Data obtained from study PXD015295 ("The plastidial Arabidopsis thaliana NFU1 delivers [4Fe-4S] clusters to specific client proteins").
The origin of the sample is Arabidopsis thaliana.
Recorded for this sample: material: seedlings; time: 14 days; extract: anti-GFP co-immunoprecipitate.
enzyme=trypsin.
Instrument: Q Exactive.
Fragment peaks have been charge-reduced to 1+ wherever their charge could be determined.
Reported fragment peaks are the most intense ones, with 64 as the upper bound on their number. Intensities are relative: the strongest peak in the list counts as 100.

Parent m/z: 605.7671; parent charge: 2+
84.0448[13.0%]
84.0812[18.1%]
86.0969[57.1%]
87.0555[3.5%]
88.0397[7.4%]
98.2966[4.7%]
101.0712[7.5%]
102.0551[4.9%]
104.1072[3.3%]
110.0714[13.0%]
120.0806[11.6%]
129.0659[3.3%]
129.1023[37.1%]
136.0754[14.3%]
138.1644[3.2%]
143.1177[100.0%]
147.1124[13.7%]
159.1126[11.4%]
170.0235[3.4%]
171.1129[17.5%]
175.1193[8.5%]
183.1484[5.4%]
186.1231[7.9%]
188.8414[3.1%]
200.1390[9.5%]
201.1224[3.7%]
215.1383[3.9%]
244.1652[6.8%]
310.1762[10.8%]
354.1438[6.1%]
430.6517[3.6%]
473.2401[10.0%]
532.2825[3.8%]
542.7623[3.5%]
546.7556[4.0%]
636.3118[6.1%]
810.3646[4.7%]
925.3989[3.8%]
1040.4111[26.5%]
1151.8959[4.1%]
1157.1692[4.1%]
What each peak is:
- imm. K-17, 84.0812
- imm. L/I, 86.0969
- imm. D, 88.0397
- y1-18, 129.1023
- imm. Y, 136.0754
- a2, 143.1177
- y1, 147.1124
- b2, 171.1129
- y2, 310.1762
- y3, 473.2401
- y4, 636.3118
- y6, 810.3646
- y7, 925.3989
- y8, 1040.4111
Candidate peptides:
* GIDDSSYYYK | 99%
Mods: none | Elemental formula: C55H75N11O20 | Monoisotopic mass: 1209.5190 Da | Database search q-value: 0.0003 | Measured neutral mass: 1209.520 Da | Order not shown by the fragments: G1-I2